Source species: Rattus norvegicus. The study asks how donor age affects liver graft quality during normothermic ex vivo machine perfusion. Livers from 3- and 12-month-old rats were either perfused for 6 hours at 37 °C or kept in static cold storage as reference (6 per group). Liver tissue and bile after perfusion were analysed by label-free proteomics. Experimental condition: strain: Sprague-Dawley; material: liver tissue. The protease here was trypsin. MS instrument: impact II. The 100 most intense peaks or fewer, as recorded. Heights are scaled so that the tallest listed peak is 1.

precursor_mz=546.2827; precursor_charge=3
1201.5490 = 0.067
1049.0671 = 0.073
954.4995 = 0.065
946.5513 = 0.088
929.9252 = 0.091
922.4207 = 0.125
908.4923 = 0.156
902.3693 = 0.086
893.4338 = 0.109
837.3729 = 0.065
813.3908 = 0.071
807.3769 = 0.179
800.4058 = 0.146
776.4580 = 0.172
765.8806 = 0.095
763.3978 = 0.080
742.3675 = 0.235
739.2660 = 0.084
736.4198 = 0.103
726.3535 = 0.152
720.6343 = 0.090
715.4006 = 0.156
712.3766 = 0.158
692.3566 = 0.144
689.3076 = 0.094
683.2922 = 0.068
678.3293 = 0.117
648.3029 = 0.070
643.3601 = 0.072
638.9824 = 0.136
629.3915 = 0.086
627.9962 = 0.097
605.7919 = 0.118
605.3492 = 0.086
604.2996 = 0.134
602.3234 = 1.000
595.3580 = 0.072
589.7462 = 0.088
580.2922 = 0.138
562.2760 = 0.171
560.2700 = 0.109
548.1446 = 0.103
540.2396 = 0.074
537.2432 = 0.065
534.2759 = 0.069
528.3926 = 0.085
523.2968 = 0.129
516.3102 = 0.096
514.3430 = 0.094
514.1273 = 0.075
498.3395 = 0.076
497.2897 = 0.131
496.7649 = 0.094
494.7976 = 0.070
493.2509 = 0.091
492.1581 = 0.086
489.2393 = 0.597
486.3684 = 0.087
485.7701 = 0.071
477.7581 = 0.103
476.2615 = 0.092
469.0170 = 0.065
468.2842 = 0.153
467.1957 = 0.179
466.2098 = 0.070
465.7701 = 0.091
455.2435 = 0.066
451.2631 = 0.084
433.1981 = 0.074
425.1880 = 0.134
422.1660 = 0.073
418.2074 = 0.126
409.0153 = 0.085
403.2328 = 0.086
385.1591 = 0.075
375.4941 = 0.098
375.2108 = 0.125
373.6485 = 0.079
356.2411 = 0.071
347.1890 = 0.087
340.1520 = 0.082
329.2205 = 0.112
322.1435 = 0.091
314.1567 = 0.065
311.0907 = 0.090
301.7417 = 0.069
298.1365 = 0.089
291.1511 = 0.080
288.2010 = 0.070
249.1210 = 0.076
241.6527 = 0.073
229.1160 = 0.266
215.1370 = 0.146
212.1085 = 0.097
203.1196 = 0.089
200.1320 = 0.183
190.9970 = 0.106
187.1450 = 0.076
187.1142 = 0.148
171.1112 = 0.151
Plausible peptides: {"TFM[Oxidation]ALLDNLLAENR": "high, 90%"}
Formula: C71H117N19O23S | Error: -1.7 ppm | Bond coverage: 6 of 13 | Taxon: Rattus norvegicus | Observed mass: 1635.826 Da
Peak assignments: 249.1210: b2 | 418.2074: y3 | 467.1957: b4 | 489.2393: y4 | 562.2760: b5-H2O | 602.3234: y5 | 715.4006: y6 | 922.4207: b8